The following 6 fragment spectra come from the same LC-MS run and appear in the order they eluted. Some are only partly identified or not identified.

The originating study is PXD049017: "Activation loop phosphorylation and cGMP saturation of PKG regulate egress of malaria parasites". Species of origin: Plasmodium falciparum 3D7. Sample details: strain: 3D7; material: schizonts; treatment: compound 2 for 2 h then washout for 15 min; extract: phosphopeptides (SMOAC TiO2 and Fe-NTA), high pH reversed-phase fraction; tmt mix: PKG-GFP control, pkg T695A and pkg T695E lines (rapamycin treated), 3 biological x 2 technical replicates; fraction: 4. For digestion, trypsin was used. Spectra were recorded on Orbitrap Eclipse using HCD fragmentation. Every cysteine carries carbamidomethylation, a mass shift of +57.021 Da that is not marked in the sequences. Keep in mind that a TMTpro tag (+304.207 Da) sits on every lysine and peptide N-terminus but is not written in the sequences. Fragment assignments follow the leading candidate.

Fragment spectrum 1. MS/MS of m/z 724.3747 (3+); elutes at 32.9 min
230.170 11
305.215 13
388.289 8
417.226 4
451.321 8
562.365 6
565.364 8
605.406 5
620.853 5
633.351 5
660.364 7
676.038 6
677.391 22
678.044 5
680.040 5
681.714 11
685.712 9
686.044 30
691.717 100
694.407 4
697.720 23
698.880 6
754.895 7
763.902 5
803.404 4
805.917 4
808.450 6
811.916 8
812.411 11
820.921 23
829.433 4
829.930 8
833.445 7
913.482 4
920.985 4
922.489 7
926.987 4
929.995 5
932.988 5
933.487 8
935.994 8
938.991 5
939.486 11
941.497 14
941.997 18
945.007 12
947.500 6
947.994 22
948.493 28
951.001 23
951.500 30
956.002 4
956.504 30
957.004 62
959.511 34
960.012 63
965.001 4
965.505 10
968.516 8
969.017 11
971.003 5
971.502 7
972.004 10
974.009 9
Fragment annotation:
451.321 y1
565.364 y2
694.407 y3
808.450 y4
620.853 y7++
562.365 b2
677.391 b3
698.880 y9-H3PO4++
660.364 b3-NH3
833.445 b5-H3PO4
417.226 b5-H3PO4++
633.351 b8-H3PO4++
754.895 b10-H3PO4++
811.916 b11-H3PO4++
691.717 p-H3PO4+++
305.215 cleaved tag
812.411 b11-H3PO4++ iso1
Call: TRDSS[Phospho]YIRNENK
Reliability: fair
Alternatives: TRDS[Phospho]SYIRNENK - speculative
Too few site-determining ions to place the modification firmly.
From protein: Cyclin-dependent kinases regulatory subunit (PF3D7_0105800, Q8I283)
Organism: Plasmodium falciparum

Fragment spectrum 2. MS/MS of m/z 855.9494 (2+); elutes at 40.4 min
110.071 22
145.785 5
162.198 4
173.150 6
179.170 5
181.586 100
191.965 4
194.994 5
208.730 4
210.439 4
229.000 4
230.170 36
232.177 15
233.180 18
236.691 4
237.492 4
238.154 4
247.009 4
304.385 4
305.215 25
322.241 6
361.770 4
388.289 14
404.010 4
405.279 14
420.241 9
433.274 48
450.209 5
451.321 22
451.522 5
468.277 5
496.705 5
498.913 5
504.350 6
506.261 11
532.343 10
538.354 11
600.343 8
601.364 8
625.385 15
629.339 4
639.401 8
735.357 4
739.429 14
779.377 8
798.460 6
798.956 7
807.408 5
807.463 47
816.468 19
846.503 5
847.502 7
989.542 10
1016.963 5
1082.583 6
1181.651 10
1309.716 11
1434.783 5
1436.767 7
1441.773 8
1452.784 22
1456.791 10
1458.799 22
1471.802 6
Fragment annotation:
451.321 y1
538.354 y2
625.385 y3
739.429 y4
433.274 b1
532.343 b2
601.364 b3-H3PO4
405.279 a1
504.350 a2
305.215 cleaved tag
Call: QVS[Phospho]SSVNSSK
Reliability: fair
Alternatives: QVSS[Phospho]SVNSSK - speculative; QVSSS[Phospho]VNSSK - speculative
Too few site-determining ions to place the modification firmly.
From protein: Uncharacterized protein (PF3D7_1435600, Q8ILA8)
Organism: Plasmodium falciparum

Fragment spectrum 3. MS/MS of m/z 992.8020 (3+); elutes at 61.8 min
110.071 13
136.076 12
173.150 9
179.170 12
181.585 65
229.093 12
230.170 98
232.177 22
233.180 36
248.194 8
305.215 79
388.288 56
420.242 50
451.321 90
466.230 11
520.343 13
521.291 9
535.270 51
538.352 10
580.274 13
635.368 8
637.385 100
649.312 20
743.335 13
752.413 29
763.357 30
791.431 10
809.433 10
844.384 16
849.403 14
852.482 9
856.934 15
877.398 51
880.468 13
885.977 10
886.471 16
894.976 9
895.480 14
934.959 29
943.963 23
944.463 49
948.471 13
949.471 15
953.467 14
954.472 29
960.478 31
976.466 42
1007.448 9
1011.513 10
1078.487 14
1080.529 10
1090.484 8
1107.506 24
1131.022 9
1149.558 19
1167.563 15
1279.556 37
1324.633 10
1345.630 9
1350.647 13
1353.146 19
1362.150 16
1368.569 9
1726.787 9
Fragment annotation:
451.321 y1
637.385 y3
752.413 y4
1011.513 y6
420.242 b1
535.270 b2
649.312 b3
763.357 b4
877.398 b5
976.466 b6
1107.506 b7
1279.556 b9
1080.529 y7-H3PO4
1167.563 y8-H3PO4
1090.484 b7-NH3
849.403 a5
948.471 a6
635.368 internal-DKS
305.215 cleaved tag
949.471 a6 iso1
Call: DDNNNVMGDKSS[Phospho]CVDGEK
Reliability: good
Alternatives: DDNNNVMGDKS[Phospho]SCVDGEK - speculative
Too few site-determining ions to place the modification firmly.
From protein: Uncharacterized protein (PF3D7_1113800, Q8IIM4)
Organism: Plasmodium falciparum

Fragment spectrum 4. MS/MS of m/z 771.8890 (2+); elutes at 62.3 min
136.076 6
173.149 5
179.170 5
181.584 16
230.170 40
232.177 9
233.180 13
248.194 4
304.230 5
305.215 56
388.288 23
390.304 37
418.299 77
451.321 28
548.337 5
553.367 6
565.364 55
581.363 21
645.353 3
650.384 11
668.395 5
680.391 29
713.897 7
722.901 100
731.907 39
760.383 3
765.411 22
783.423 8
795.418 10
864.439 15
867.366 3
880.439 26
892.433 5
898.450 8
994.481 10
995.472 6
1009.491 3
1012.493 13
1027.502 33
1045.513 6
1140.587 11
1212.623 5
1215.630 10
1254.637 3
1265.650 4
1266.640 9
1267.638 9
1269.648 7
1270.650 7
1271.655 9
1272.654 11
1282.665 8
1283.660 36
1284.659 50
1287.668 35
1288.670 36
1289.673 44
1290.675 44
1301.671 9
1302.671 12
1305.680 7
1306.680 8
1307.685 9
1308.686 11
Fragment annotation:
451.321 y1
565.364 y2
680.391 y3
795.418 y4
418.299 b1
581.363 b2
548.337 y2-NH3
864.439 y5-H3PO4
1027.502 y6-H3PO4
650.384 b3-H3PO4
765.411 b4-H3PO4
880.439 b5-H3PO4
994.481 b6-H3PO4
390.304 a1
553.367 a2
722.901 p-H3PO4++
136.076 Imm-Y
305.215 cleaved tag
Call: LYS[Phospho]DDNK
Reliability: firm
Alternatives: nothing close
From protein: LisH domain-containing protein, putative (PF3D7_1303400, Q8IET1)
Organism: Plasmodium falciparum

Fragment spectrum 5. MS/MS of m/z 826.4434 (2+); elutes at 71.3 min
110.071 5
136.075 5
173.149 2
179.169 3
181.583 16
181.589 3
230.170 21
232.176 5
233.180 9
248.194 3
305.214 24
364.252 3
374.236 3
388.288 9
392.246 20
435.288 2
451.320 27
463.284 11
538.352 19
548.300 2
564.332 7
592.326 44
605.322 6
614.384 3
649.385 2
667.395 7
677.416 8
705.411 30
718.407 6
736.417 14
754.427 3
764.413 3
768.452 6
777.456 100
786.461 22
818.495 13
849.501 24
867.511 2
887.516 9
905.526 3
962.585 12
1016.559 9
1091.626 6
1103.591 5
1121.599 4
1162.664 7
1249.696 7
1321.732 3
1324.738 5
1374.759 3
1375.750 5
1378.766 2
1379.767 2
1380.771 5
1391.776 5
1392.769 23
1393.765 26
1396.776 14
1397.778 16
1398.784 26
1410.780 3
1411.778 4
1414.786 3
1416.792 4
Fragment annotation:
451.320 y1
538.352 y2
667.395 y3
392.246 b1
463.284 b2
592.326 b3
705.411 b4
818.495 b5
649.385 y3-H2O
736.417 y4-H3PO4
849.501 y5-H3PO4
962.585 y6-H3PO4
1091.626 y7-H3PO4
1162.664 y8-H3PO4
887.516 b6-H3PO4
1016.559 b7-H3PO4
1103.591 b8-H3PO4
364.252 a1
435.288 a2
564.332 a3
677.416 a4
777.456 p-H3PO4++
305.214 cleaved tag
Call: SAEILS[Phospho]ESK
Reliability: firm
Alternatives: nothing close
From protein: Uncharacterized protein (PF3D7_0932000, C0H583)
Organism: Plasmodium falciparum

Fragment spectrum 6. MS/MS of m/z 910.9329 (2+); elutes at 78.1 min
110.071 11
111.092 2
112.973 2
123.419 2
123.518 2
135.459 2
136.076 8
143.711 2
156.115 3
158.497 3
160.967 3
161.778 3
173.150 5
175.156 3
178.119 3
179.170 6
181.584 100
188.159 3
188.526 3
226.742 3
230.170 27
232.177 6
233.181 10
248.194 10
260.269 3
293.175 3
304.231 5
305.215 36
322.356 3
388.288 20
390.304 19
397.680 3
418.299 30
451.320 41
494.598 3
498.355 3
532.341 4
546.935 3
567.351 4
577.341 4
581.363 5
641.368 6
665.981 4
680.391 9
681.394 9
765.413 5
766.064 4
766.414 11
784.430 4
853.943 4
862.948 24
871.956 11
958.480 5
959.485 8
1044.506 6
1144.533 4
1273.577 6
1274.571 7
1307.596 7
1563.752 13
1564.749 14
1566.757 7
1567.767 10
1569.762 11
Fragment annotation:
451.320 y1
680.391 y3
958.480 y5
418.299 b1
581.363 b2
765.413 b4-H3PO4
390.304 a1
136.076 Imm-Y
305.215 cleaved tag
Call: LYS[Phospho]DYDNDK
Reliability: firm
Alternatives: nothing close
From protein: Major facilitator superfamily domain-containing protein, putative (PF3D7_0916000, Q8I2Z2)
Organism: Plasmodium falciparum